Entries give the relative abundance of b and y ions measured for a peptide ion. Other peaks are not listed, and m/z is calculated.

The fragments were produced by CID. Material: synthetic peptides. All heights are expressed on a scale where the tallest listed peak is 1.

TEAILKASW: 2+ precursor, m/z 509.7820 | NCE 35
205.10,0.09 <y1>
231.10,0.46 <b2>
246.13,0.01 <y4^2>
292.13,0.05 <y2>
302.13,0.28 <b3>
359.22,0.01 <y6^2>
363.17,0.04 <y3>
364.22,0.01 <b7^2>
394.74,0.01 <y7^2>
407.74,0.01 <b8^2>
415.22,0.22 <b4>
459.26,0.01 <y8^2>
491.26,0.23 <y4>
528.30,0.07 <b5>
604.35,0.60 <y5>
656.40,0.04 <b6>
717.43,0.25 <y6>
727.43,0.06 <b7>
788.47,1.00 <y7>
814.47,0.17 <b8>
917.51,0.01 <y8>

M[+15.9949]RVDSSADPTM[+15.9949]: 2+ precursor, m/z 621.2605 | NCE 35
267.10,0.06 <y2>
303.14,0.01 <b5^2>
304.14,0.01 <b2>
364.15,0.74 <y3>
382.17,0.01 <b7^2>
403.21,0.02 <b3>
439.69,0.01 <b8^2>
479.18,0.22 <y4>
488.21,0.01 <b9^2>
518.24,0.05 <b4>
538.74,0.03 <b10^2>
550.22,0.03 <y5>
605.27,0.04 <b5>
637.25,0.02 <y6>
692.30,0.04 <b6>
724.28,0.03 <y7>
763.34,0.25 <b7>
839.31,0.02 <y8>
878.37,1.00 <b8>
938.38,0.01 <y9>
975.42,0.03 <b9>
1076.47,0.15 <b10>
1094.48,0.01 <y10>

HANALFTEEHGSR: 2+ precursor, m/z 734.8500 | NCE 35
209.10,0.07 <b2>
262.15,0.02 <y2>
319.17,0.07 <y3>
323.15,0.06 <b3>
327.67,0.01 <b6^2>
357.66,0.01 <y6^2>
378.20,0.01 <b7^2>
394.18,0.16 <b4>
408.19,0.01 <y7^2>
442.72,0.01 <b8^2>
456.23,0.29 <y4>
481.72,0.01 <y8^2>
507.24,0.32 <b9^2>
507.27,0.32 <b5>
538.26,0.02 <y9^2>
573.78,0.02 <y10^2>
575.77,0.01 <b10^2>
585.27,0.21 <y5>
604.28,0.01 <b11^2>
630.80,0.17 <y11^2>
647.79,0.01 <b12^2>
654.34,0.25 <b6>
666.32,0.31 <y12^2>
714.32,0.15 <y6>
755.38,0.04 <b7>
815.36,0.56 <y7>
884.43,0.10 <b8>
962.43,1.00 <y8>
1013.47,0.19 <b9>
1075.52,0.46 <y9>
1146.55,0.46 <y10>
1150.53,0.09 <b10>
1207.55,0.03 <b11>
1260.60,0.91 <y11>
1294.58,0.03 <b12>
1331.63,0.16 <y12>

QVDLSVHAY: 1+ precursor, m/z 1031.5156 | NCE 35
343.16,0.01 <b3>
390.18,0.48 <y3>
456.25,0.02 <b4>
489.25,0.09 <y4>
543.28,0.02 <b5>
576.28,0.15 <y5>
642.35,0.04 <b6>
689.36,0.31 <y6>
779.40,0.39 <b7>
804.39,0.18 <y7>
850.44,1.00 <b8>
903.46,0.02 <y8>

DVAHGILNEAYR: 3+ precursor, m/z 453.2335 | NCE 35
169.59,0.01 <y2^2>
175.12,0.09 <y1>
205.11,0.01 <y3^2>
212.10,0.01 <b4^2>
215.10,0.25 <b2>
240.61,0.01 <b5^2>
269.63,0.04 <y4^2>
286.14,0.01 <b3>
297.16,0.09 <b6^2>
326.66,0.64 <y5^2>
338.18,0.74 <y2>
353.70,0.74 <b7^2>
383.20,0.58 <y6^2>
409.22,1.00 <y3>
410.72,0.35 <b8^2>
423.20,0.02 <b4>
439.74,0.01 <y7^2>
468.25,0.01 <y8^2>
475.24,0.71 <b9^2>
480.22,0.01 <b5>
510.76,0.31 <b10^2>
536.78,0.05 <y9^2>
538.26,0.51 <y4>
572.30,0.58 <y10^2>
592.29,0.05 <b11^2>
593.30,0.62 <b6>
621.83,0.01 <y11^2>
652.30,0.49 <y5>
706.39,0.49 <b7>
765.39,0.05 <y6>
820.43,0.10 <b8>
935.49,0.01 <y8>
949.47,0.02 <b9>
1020.51,0.01 <b10>

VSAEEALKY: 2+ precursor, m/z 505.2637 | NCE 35
182.08,0.55 <y1>
187.11,0.15 <b2>
258.14,0.02 <b3>
310.18,0.43 <y2>
312.17,0.01 <y5^2>
387.19,0.10 <b4>
412.21,0.05 <y7^2>
414.73,0.23 <b8^2>
423.26,0.12 <y3>
455.73,0.02 <y8^2>
494.30,0.13 <y4>
516.23,0.04 <b5>
587.27,0.13 <b6>
623.34,0.19 <y5>
700.35,0.92 <b7>
752.38,0.19 <y6>
823.42,0.72 <y7>
828.45,1.00 <b8>
910.45,0.26 <y8>